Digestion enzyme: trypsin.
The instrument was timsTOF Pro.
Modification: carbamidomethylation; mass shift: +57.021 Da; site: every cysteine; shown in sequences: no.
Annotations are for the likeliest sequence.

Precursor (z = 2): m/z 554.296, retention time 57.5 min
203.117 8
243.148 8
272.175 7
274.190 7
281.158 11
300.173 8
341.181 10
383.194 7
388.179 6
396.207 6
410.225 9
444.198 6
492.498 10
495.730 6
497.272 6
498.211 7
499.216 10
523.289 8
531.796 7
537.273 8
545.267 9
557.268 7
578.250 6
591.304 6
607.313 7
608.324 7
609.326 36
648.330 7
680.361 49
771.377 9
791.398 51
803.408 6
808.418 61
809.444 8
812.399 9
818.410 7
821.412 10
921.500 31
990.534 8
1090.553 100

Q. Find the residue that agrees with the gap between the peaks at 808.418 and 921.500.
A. The spacing of 113.082 matches leucine or isoleucine (L/I), whose residue mass is 113.084.

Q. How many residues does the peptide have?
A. Residue count: 9.

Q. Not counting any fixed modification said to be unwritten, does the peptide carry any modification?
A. No reportable modification.

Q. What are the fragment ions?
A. 609.326 (y5) | 680.361 (y6) | 808.418 (y7) | 921.500 (y8) | 300.173 (b2) | 591.304 (y5-H2O) | 791.398 (y7-NH3) | 396.207 (y7-NH3++) | 410.225 (b3-H2O) | 272.175 (a2)

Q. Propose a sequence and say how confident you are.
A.
1. WIQAVEFSK (0.99)

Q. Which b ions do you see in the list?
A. b2.

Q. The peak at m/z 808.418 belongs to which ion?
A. At m/z 808.418 the ion is y7, which denotes the last 7 residues (QAVEFSK), charge 1+.

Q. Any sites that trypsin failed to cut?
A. Count: 0.

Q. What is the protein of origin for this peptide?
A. GldJ (gldJ, Q8KRM8), residues 169 to 177 (shared; other genes: 1).